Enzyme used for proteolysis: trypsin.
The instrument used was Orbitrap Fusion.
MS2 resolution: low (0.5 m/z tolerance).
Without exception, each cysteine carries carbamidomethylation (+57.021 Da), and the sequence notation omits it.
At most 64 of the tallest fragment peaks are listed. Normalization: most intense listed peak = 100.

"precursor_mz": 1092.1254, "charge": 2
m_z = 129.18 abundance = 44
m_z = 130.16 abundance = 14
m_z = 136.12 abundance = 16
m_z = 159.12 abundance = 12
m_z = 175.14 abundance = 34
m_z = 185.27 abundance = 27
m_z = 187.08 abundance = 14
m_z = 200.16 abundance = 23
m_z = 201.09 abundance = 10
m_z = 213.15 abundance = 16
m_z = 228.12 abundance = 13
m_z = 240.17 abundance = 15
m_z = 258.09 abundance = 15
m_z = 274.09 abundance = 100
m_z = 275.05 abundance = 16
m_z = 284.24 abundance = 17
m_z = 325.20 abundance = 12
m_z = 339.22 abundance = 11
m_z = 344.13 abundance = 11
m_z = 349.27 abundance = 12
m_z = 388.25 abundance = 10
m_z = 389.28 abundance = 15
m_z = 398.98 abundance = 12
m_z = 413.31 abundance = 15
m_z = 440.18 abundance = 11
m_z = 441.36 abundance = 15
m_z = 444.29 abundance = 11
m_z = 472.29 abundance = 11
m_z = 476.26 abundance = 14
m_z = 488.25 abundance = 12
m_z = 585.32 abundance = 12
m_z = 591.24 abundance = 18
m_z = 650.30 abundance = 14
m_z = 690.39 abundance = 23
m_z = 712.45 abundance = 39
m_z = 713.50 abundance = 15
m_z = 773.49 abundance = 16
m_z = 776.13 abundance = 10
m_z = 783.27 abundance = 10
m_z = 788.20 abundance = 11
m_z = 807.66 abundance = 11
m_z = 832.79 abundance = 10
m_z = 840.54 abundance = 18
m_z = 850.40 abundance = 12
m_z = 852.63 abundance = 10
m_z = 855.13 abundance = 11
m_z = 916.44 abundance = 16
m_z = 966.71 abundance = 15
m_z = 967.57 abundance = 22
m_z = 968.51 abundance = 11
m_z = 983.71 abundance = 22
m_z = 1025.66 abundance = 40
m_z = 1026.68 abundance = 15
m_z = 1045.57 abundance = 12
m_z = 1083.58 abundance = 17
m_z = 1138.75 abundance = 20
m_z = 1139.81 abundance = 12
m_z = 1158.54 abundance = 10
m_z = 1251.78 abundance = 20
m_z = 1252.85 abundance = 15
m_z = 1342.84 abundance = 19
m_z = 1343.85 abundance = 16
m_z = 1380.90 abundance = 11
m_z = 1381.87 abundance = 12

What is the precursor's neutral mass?
2182.236 Da, obtained as 2 × (m/z − 1.00728).

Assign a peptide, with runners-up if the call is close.
AFKEDVLEILGKQPLIDVR - high, 99%

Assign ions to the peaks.
175.14 -> y1, 274.09 -> y2, 389.28 -> y3, 476.26 -> b4, 591.24 -> b5, 690.39 -> b6, 712.45 -> y6, 713.50 -> y6 iso1, 840.54 -> y7, 1025.66 -> y9, 1026.68 -> y9 iso1, 1045.57 -> b9, 1138.75 -> y10, 1139.81 -> y10 iso1, 1158.54 -> b10, 1251.78 -> y11, 1252.85 -> y11 iso1, 1380.90 -> y12

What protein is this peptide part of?
Sulfurtransferase (MSMEG_1809, A0QTE3), residues 160 to 178.

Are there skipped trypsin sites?
2 missed, following K3 and K12.